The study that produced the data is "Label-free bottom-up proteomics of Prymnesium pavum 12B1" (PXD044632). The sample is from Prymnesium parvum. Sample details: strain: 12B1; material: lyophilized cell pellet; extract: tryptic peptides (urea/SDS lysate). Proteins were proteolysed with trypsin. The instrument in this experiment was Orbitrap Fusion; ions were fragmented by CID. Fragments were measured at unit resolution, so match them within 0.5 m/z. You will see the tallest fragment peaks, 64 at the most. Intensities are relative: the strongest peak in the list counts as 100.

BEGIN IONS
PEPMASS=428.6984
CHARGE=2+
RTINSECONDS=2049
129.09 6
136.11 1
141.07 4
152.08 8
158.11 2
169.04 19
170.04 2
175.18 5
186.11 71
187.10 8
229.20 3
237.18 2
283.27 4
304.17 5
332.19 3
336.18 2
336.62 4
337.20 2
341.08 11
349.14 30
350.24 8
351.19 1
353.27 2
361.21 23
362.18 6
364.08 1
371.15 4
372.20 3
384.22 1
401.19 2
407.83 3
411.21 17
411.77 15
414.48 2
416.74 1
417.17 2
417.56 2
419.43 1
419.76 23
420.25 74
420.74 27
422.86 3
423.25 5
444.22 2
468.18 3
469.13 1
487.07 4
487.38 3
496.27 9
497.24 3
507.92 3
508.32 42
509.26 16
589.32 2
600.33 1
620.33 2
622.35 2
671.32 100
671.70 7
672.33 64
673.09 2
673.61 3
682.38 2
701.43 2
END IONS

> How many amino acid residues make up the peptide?
A total of 7 residues.

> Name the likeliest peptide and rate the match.
GQYFGER
Conf.: 99%

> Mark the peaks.
169.04 b_2-NH3; 175.18 y_1; 186.11 b_2; 304.17 y_2; 332.19 b_3-NH3; 349.14 b_3; 350.24 b_3 M+1; 361.21 y_3; 362.18 y_3 M+1; 419.76 prec-H2O 2+; 496.27 b_4; 497.24 b_4 M+1; 508.32 y_4; 509.26 y_4 M+1; 671.32 y_5

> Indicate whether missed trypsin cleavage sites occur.
Zero missed sites.